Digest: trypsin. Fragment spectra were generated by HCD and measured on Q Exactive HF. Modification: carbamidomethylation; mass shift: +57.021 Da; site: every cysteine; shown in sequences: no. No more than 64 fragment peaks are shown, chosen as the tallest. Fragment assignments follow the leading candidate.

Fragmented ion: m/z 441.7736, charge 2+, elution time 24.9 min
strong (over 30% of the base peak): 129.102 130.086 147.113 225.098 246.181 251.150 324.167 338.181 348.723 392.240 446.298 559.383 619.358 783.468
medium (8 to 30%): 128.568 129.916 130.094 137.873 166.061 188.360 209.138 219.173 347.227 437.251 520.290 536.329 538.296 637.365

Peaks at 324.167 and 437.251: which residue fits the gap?
The spacing comes out at 113.084. That corresponds to leucine or isoleucine (L/I), residue mass 113.084.

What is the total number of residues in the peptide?
It contains 8 residues.

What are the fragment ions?
  147.113 y1 +K
  246.181 y2 +V
  347.227 y3 +T
  446.298 y4 +V
  559.383 y5 +L
  348.723 y6^2 +H
  783.468 y7 +S
  392.240 y7^2
  324.167 b3 +VSH
  437.251 b4 +L
  637.365 b6 +VT
  129.102 y1-H2O
  130.086 y1-NH3
  619.358 b6-H2O
  225.098 internal SH
  251.150 internal HL
  338.181 internal SHL

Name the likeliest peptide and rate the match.
VSHLVTVK
Certainty: near certain

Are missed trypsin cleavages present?
The peptide contains none.

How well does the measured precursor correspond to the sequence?
Taking 441.7740 as the calculated m/z, the error equals -0.9 ppm.

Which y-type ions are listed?
y1, y2, y3, y4, y5, y6 and y7.

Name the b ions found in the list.
b3, b4 and b6.